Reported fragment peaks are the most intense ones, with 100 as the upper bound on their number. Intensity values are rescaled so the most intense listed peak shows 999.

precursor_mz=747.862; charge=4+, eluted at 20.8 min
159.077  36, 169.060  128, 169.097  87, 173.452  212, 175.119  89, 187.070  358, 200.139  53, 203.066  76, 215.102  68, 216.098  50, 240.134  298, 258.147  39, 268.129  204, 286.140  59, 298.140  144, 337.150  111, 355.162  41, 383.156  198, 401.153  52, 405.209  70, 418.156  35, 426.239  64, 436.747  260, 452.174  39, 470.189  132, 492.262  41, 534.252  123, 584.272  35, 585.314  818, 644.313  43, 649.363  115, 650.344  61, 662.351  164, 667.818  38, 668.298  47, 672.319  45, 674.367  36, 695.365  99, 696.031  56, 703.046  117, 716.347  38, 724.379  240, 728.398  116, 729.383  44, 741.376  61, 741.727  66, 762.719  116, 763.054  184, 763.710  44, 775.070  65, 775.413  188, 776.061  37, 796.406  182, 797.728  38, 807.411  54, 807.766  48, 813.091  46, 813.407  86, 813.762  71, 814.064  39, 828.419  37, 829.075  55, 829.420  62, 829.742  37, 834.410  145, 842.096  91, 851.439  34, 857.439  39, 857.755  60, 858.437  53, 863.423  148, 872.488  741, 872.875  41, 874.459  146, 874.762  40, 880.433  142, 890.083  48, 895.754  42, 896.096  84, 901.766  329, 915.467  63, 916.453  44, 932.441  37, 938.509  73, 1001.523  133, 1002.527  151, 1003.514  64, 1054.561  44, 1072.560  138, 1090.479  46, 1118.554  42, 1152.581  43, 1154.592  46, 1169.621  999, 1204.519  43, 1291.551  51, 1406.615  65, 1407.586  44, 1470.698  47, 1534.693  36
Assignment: EGVDSNTDSPIRM[Oxidation]DSAKPAEPLKETER
Reliability: very strong, 99%
Lower-ranked matches: nothing close
Mods: oxidation on M13
Explained intensity: 66%
Backbone bonds with an ion: 19 of 26
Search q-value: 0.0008
Source protein: Cell division protein FtsZ (ftsZ, D5RBA6)
Taxon: Fusobacterium nucleatum
Observed mass: 2987.419 Da
Residues whose order the peaks leave open: E1-G2, P10-D14, S15-A16, P21-L22
Fragment ions: 1169.621 [y10], 585.314 [y10++], 872.488 [y7], 187.070 [b2], 901.766 [y24+++], 436.747 [y7++], 724.379 [y19+++], 268.129 [b3-H2O], 383.156 [b4-H2O], 763.054 [y20+++ M+1], 796.406 [y21+++], 662.351 [y5], 1002.527 [y8 M+1], 863.423 [y23+++], 834.410 [y22+++], 298.140 [int(PAE)], 1072.560 [y9], 1001.523 [y8], 470.189 [b5-H2O], 169.060 [b2-H2O], 534.252 [y4], 728.398 [y13++], 762.719 [y20+++], 649.363 [y11++], 695.365 [y18+++], 175.119 [y1], 169.097 [int(PA)], 896.096 [b25+++ M+1], 203.066 [int(DS)], 405.209 [y3], 215.102 [int(VD)], 426.239 [int(KPAE)], 286.140 [b3], 200.139 [int(AK)], 216.098 [int(NT)], 1054.561 [y9-H2O], 1152.581 [y10-NH3], 895.754 [b25+++], 492.262 [y8-H2O++], 258.147 [a3], 159.077 [a2], 418.156 [int(DSNT)]

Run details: Material from Fusobacterium nucleatum subsp. nucleatum ATCC 23726 was analysed. Proteins alkylated, acetone precipitated and trypsin digested; peptides desalted and analysed by nano LC-MS/MS on an Orbitrap Fusion with PicoView ion source. The peptides come from proteins digested with trypsin. MS/MS on Orbitrap Fusion, fragmentation by HCD.